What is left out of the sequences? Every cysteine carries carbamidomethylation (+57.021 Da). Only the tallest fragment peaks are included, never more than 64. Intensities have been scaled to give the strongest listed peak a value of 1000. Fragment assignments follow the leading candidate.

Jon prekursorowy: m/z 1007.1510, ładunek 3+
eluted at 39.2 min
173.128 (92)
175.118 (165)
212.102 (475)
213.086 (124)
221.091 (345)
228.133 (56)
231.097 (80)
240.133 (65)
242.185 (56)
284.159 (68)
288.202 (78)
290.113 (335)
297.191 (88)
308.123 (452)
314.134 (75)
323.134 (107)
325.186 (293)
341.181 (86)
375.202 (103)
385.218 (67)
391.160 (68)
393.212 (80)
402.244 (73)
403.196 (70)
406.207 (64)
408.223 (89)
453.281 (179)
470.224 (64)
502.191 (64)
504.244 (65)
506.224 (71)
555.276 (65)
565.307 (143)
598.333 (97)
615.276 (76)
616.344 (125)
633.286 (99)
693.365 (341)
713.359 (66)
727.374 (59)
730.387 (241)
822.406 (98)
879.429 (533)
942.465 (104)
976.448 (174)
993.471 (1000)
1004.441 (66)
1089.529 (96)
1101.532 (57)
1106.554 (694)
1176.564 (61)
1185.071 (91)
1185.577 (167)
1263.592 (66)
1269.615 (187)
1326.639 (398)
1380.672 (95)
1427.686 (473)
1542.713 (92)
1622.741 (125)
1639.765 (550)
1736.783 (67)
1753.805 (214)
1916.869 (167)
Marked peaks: 175.118 y_1 +R; 288.202 y_2 +I; 402.244 y_3 +N; 565.307 y_4 +Y; 693.365 y_5 +Q; 822.406 y_6 +E; 879.429 y_7 +G; 993.471 y_8 +N; 1106.554 y_9 +L; 1269.615 y_10 +Y; 1326.639 y_11 +G; 1427.686 y_12 +T; 1542.713 y_13 +D; 1639.765 y_14 +P; 1753.805 y_15 +N; 1916.869 y_16 +Y; 1185.071 y_20^2; 221.091 b_2 +YG; 308.123 b_3 +S; 1380.672 b_12; 385.218 y_3-NH3; 976.448 y_8-NH3; 1089.529 y_9-NH3; 1622.741 y_14-NH3; 1736.783 y_15-NH3; 1176.564 y_20-NH3^2; 290.113 b_3-H2O; 403.196 b_4-H2O; 504.244 b_5-H2O; 633.286 b_6-H2O; 212.102 int(PN); 213.086 int(PD); 228.133 int(NI); 231.097 int(TE); 242.185 int(IK); 314.134 int(PDT); 325.186 int(PNI); 406.207 int(KYN); 453.281 int(PNIK); 616.344 int(PNIKY); 730.387 int(PNIKYN); 1185.577 y_20^2 M+1
Candidate: YGSLTEPNIKYNPDTGYLNGEQYNIR
Confidence: 99%
Molecular formula: C134H199N35O45
Bond coverage: 19 of 25
From protein: SusC-like TonB-dependent receptor (Fjoh_0736, A5FLZ8)
Observed mass: 3018.431 Da
Order taken from the database: Y1-G2, L4-E6, P7-K10

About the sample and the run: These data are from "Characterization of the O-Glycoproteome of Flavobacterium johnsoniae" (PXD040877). The sample was sourced from Flavobacterium johnsoniae UW101. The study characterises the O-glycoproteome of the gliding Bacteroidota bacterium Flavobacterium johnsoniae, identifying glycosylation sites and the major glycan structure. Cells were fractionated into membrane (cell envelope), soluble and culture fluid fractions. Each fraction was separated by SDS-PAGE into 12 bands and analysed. Experimental condition: strain: UW101; extract: SDS-PAGE gel bands, trypsin digest. Digest: trypsin. Tandem mass spectra were obtained on Orbitrap Fusion Lumos.